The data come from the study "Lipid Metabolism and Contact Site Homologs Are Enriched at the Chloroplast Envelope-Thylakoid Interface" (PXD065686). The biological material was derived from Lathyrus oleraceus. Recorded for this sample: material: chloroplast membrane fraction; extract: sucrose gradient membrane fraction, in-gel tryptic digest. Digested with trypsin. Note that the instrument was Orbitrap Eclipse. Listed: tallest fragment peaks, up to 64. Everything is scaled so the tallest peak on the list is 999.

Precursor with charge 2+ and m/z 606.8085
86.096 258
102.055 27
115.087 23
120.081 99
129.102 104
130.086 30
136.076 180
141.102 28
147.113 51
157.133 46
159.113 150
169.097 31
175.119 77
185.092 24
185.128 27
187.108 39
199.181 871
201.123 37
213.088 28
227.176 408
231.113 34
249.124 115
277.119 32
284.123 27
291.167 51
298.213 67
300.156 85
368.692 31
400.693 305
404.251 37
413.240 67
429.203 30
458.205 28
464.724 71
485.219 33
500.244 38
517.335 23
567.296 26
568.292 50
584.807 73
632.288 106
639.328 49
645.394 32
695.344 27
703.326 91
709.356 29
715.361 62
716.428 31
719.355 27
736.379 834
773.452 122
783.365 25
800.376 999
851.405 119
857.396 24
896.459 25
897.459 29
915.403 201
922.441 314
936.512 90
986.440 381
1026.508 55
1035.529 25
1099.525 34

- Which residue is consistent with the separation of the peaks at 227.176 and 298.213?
  It works out to 71.037, which fits alanine (A) (residue mass 71.037).

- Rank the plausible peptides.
  LLADPAFM(+15.99)YR
P(correct): 99%

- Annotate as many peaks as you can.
  86.096 imm(L/I), 120.081 imm(F), 136.076 imm(Y), 141.102 internal PA-CO, 157.133 internal LA-CO, 169.097 internal PA, 175.119 y1, 185.092 internal DP-CO, 185.128 internal LA, 199.181 a2, 213.088 internal DP, 227.176 b2, 284.123 internal ADP, 298.213 b3, 300.156 internal LAD, 368.692 y6-CH4SO++, 400.693 y6++, 413.240 b4, 458.205 y7++, 485.219 y3, 568.292 y4-CH4SO, 632.288 y4, 639.328 y5-CH4SO, 703.326 y5, 736.379 y6-CH4SO, 800.376 y6, 851.405 y7-CH4SO, 915.403 y7, 922.441 y8-CH4SO, 986.440 y8, 1035.529 y9-CH4SO, 1099.525 y9

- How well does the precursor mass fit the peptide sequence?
  With a calculated m/z of 606.8077, the error comes to +1.3 ppm.

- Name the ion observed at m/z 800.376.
  m/z 800.376 is y6: the last 6 residues (PAFMYR), charge 1+.